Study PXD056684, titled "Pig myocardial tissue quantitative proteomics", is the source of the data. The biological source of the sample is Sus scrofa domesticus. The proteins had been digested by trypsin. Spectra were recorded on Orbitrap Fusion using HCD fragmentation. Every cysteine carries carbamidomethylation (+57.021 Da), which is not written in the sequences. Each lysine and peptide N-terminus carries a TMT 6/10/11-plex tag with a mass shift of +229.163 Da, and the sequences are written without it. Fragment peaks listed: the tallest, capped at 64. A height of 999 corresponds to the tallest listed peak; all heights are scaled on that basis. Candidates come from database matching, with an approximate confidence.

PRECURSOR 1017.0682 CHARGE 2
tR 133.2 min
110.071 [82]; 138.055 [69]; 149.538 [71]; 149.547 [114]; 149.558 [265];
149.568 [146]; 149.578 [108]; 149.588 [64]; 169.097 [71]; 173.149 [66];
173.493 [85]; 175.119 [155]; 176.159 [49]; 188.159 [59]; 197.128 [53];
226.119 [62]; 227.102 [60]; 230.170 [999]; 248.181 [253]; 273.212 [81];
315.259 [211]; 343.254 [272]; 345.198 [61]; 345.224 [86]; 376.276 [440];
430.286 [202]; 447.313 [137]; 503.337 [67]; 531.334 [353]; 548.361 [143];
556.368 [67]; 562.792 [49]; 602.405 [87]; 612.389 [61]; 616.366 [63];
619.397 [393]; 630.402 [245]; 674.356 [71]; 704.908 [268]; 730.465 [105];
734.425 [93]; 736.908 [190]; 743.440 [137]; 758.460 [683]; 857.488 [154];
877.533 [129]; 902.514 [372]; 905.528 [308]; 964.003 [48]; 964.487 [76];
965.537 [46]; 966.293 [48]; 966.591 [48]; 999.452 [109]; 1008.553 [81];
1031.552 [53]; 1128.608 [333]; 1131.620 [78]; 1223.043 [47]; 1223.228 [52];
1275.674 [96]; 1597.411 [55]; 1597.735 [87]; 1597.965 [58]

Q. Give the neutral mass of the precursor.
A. Neutral mass: 2032.122 Da; formula: (m/z − 1.00728) × 2.

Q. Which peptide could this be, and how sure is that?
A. ISTVQFPEPADATAK, 99%

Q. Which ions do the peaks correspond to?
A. 376.28 y1 | 447.31 y2 | 548.36 y3 | 619.40 y4 | 734.43 y5 | 902.51 y7 | 1031.55 y8 | 1128.61 y9 | 1275.67 y10 | 343.25 b1 | 430.29 b2 | 531.33 b3 | 630.40 b4 | 758.46 b5 | 905.53 b6 | 1131.62 b8 | 612.39 b4-H2O | 315.26 a1 | 503.34 a3 | 602.41 a4 | 730.47 a5 | 877.53 a6 | 1008.55 precursor-NH3++ | 169.10 internal-PA | 227.10 internal-PE | 230.17 intact tag